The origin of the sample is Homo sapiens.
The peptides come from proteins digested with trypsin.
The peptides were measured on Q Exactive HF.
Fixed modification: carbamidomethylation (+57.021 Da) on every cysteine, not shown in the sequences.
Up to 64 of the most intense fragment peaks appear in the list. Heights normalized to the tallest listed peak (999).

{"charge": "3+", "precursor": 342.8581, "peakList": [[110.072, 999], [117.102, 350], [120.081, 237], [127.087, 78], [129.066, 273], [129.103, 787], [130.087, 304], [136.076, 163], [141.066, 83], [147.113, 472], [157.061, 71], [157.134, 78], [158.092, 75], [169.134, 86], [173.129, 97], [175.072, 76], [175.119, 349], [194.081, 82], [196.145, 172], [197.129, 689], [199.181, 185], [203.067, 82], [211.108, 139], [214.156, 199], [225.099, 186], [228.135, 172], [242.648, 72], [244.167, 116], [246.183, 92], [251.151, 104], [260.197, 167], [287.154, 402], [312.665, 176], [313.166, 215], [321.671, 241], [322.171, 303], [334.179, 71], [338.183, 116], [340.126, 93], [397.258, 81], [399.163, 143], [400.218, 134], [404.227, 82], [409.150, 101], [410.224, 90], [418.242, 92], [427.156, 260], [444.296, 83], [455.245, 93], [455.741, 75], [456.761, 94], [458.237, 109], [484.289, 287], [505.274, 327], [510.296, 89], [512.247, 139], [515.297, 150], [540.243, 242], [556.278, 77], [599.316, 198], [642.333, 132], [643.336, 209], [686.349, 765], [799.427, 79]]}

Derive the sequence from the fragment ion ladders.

Precursor at m/z 342.8581 and 3+, hence neutral mass 1025.552 Da.

y-ion ladder, read starting at the C-terminus, from H2O plus a proton (19.018):
y1 147.113: +128.095 = K
y2 260.197: +113.084 = L/I
y3 397.258: +137.061 = H
y4 484.289: +87.031 = S
y5 599.316: +115.027 = D
y6 686.349: +87.033 = S
y7 799.427: +113.078 = L/I
The last y ion falls 227.13 short of MH+, which corresponds to a gap (could be A + R, or L/I + N, or Q + V, in either order)

The steps fix [227.13 Da]LSDSHLK, where a mass stands for residues that they leave open. Any L could be I.

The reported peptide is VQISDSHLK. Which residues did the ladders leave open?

The gap of 227.13 is VQ, calculated 227.127.
Whole peptide: calculated 1025.551 Da, measured 1025.552.

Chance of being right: 0.99
Fragment assignments: 110.072 Imm-H | 129.103 y1-H2O+ | 130.087 y1-NH3+ | 147.113 y1+ | 211.108 b2-NH3+ | 228.135 b2+ | 242.648 y4++ | 260.197 y2+ | 338.183 int. SHL | 340.126 int. DSH | 397.258 y3+ | 400.218 y7++ | 427.156 int. SDSH | 455.245 y8-H2O++ | 455.741 y8-NH3++ | 484.289 y4+ | 599.316 y5+ | 686.349 y6+ | 799.427 y7+